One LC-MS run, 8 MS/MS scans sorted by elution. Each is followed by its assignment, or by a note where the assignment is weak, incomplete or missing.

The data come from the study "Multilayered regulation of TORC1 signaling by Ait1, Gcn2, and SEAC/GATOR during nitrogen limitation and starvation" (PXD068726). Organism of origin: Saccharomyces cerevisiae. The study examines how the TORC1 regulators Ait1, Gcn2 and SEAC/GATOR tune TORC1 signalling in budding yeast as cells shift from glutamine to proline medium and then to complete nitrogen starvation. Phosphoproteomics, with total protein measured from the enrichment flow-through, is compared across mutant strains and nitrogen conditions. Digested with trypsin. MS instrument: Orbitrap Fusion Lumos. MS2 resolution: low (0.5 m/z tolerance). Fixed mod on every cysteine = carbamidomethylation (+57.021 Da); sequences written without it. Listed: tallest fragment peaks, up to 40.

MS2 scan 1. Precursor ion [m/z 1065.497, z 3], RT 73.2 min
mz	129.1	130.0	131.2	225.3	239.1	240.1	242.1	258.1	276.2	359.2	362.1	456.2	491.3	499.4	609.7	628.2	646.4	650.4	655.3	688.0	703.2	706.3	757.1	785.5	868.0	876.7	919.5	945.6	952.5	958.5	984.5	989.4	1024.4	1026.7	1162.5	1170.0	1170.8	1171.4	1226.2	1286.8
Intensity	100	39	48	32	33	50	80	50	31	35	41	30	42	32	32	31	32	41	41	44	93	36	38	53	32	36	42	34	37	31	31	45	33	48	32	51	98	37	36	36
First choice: IQKEEEPENNTVIEGVKEES[+79.9663]QPDENTK selected as M+1
Match probability: 85%
Other candidates: none close
Mods: phosphorylation on S20 | Calculated mass: 3192.4347 Da | Cleavages seen: 9 of 26 | Protein match: SWI/SNF complex subunit SWI3 (SWI3, P32591)
Annotation: 129.1: y1-H2O; 242.1: b2; 362.1: y3; 491.3: y4; 499.4: b4; 628.2: b5; 703.2: y6; 706.3: b12^2+; 757.1: b6; 1170.8: y20^2+

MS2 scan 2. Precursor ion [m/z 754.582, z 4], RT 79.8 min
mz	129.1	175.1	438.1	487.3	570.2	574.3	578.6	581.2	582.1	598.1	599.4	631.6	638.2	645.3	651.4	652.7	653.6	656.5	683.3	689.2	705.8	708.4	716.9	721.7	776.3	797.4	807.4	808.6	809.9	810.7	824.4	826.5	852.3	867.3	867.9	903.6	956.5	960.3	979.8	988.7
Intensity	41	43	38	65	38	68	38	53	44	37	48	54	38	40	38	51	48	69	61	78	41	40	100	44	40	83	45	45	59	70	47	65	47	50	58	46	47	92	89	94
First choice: TSQS[+79.9663]NVGDAVGNADSVEFNSEHDSPSKR selected as M+1
Match probability: 40%
Other candidates: TS[+79.9663]QSNVGDAVGNADSVEFNSEHDSPSKR selected as M+1 (30%); T[+79.9663]SQSNVGDAVGNADSVEFNSEHDSPSKR selected as M+1 (25%)
Same sequence; the site is what is uncertain.
Protein match: Myo-inositol transporter 1 (ITR1, P30605)
Annotation for the leading candidate: 175.1: y1; 487.3: y4; 574.3: y5; 598.1: b5; 689.2: y6; 807.4: b17-H3PO4^2+; 809.9: y14^2+; 826.5: y7; 867.3: y15^2+; 960.3: y17^2+; 988.7: y18^2+

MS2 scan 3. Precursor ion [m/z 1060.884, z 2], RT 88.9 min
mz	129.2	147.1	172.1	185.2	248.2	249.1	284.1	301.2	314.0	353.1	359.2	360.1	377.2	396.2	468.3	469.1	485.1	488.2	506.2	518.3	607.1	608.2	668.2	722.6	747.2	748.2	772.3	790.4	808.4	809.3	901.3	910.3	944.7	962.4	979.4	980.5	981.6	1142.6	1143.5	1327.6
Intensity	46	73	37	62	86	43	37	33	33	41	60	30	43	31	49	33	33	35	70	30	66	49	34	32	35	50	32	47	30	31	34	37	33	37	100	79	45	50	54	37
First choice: NGES[+79.9663]DLS[+79.9663]DYGNSNTEETK selected as M+1
Match probability: 65%
Other candidates: NGESDLS[+79.9663]DY[+79.9663]GNSNTEETK selected as M+1 (25%); NGES[+79.9663]DLSDY[+79.9663]GNSNTEETK selected as M+1 (5%)
Same sequence; the site is what is uncertain.
Protein match: Protein BFR2 (BFR2, Q06631)
Annotation for the leading candidate: 129.2: y1-H2O; 147.1: y1; 172.1: b2; 248.2: y2; 284.1: b3-NH3; 301.2: b3; 377.2: y3; 485.1: b5-H3PO4; 506.2: y4; 668.2: a6; 808.4: y7; 910.3: y15^2+; 979.4: y9; 980.5: y9 iso1; 1142.6: y10

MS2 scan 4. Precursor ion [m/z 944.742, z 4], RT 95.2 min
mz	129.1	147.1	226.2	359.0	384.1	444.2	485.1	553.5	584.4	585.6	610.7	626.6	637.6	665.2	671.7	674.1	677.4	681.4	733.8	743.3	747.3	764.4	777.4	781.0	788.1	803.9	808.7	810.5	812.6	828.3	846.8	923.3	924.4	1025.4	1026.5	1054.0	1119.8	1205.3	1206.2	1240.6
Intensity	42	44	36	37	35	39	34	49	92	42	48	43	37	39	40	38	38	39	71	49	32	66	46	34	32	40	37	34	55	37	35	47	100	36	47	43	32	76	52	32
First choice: KEGS[+79.9663]PAILTTGKPSSRPQDAPPLIVETPNEPGAPSR selected as M+1
Match probability: 80%
Other candidates: none close
Annotation: 359.0: y3; 584.4: y6; 733.8: b21^3+ or b22-H3PO4^3+; 803.9: b23^3+; 924.4: y9; 1025.4: y10; 1205.3: b23^2+

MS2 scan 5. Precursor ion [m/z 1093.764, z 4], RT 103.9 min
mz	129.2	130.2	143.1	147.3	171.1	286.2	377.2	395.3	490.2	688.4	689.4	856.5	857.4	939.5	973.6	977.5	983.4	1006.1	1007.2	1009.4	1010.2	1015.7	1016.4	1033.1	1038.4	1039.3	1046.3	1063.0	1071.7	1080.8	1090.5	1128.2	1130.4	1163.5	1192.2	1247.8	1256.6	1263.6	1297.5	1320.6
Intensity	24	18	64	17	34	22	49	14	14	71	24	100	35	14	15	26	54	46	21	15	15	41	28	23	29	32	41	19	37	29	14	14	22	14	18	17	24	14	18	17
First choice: AVDSSNNASNTVPS[+79.9663]PIKQEEGLNSTVAEREET[+79.9663]PAPTITEK selected as M+1
Match probability: 35%
Other candidates: AVDSSNNAS[+79.9663]NTVPSPIKQEEGLNSTVAEREET[+79.9663]PAPTITEK selected as M+1 (10%); AVDSSNNASNT[+79.9663]VPSPIKQEEGLNSTVAEREET[+79.9663]PAPTITEK selected as M+1 (5%); AVDSS[+79.9663]NNASNTVPSPIKQEEGLNSTVAEREET[+79.9663]PAPTITEK selected as M+1 (5%)
Same sequence; the site is what is uncertain.
Annotation for the leading candidate: 129.2: y1-H2O; 143.1: a2; 147.3: y1; 171.1: b2; 286.2: b3; 377.2: y3; 490.2: y4; 688.4: y6; 689.4: y6 iso1; 856.5: y8; 857.4: y8 iso1; 939.5: y9-H3PO4; 983.4: y26^3+; 1063.0: y20-H3PO4^2+; 1192.2: y22-H3PO4^2+; 1256.6: y23-H3PO4^2+

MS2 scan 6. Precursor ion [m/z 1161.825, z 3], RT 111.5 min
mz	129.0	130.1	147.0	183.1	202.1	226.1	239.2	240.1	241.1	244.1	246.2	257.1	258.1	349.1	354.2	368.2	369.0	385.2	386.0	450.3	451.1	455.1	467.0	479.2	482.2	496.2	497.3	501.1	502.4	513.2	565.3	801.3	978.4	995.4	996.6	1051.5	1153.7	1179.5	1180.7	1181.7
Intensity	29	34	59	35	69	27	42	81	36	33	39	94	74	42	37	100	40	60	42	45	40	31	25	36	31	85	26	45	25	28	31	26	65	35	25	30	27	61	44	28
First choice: AGEDGASTVERETQEDDTNSIDS[+79.9663]SDDLDGFVK selected as M+1
Match probability: 25%
Other candidates: AGEDGASTVERETQEDDTNSIDSS[+79.9663]DDLDGFVK selected as M+1 (15%); AGEDGASTVERETQEDDTNS[+79.9663]IDSSDDLDGFVK selected as M+1 (15%); AGEDGAS[+79.9663]TVERETQEDDTNSIDSSDDLDGFVK selected as M+1 (10%)
Same sequence; the site is what is uncertain.
Annotation for the leading candidate: 129.0: b2; 147.0: y1; 226.1: y4^2+; 246.2: y2; 450.3: y4; 501.1: b6; 565.3: y5; 995.4: y9; 1179.5: y11-H3PO4; 1180.7: y11-H3PO4 iso1

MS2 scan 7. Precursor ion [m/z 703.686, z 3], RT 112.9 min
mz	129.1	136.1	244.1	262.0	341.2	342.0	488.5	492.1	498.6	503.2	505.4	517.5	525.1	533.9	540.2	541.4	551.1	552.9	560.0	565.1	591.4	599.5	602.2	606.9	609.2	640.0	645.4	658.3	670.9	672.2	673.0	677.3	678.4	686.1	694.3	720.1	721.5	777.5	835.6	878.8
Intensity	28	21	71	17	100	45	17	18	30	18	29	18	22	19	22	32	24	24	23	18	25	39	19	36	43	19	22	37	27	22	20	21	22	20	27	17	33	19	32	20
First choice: KDS[+79.9663]NLSS[+79.9663]PARDILPLPPK selected as M+1
Match probability: 40%
Other candidates: KDSNLS[+79.9663]S[+79.9663]PARDILPLPPK selected as M+1 (25%); KDS[+79.9663]NLS[+79.9663]SPARDILPLPPK selected as M+1 (10%)
Same sequence; the site is what is uncertain.
Annotation for the leading candidate: 129.1: y1-H2O; 244.1: y2 or b2; 341.2: y3; 525.1: b4 or y9^2+; 540.2: b5-H3PO4; 609.2: b10^2+ or y11^2+; 670.9: prec-H3PO4^3+; 777.5: y7; 835.6: b15-H3PO4^2+

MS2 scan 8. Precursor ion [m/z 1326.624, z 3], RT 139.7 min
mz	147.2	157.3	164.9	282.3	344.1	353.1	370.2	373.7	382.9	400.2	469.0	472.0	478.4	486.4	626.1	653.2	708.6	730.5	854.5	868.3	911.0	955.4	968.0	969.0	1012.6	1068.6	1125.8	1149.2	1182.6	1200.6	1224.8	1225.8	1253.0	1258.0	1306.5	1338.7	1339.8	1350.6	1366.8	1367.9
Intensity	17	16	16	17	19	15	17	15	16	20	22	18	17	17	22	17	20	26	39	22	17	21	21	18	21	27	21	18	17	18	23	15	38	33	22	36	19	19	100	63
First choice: RQNVLQDTLLANPPSAQSLADEEDDEDS[+79.9663]DEDIILK selected as M+1
Match probability: 65%
Other candidates: RQNVLQDTLLANPPSAQS[+79.9663]LADEEDDEDSDEDIILK selected as M+1 (10%); RQNVLQDTLLANPPS[+79.9663]AQSLADEEDDEDSDEDIILK selected as M+1 (10%)
Same sequence; the site is what is uncertain.
Protein match: DNA polymerase alpha catalytic subunit A (POL1, P13382)
Annotation for the leading candidate: 147.2: y1; 370.2: b6^2+; 478.4: b8^2+; 486.4: y4; 730.5: y6; 854.5: b7; 955.4: b8; 968.0: b18^2+; 1012.6: y8; 1068.6: b9; 1224.8: a11; 1253.0: b11; 1258.0: y22^2+; 1306.5: y23^2+; 1338.7: a12; 1366.8: b12; 1367.9: b12 iso1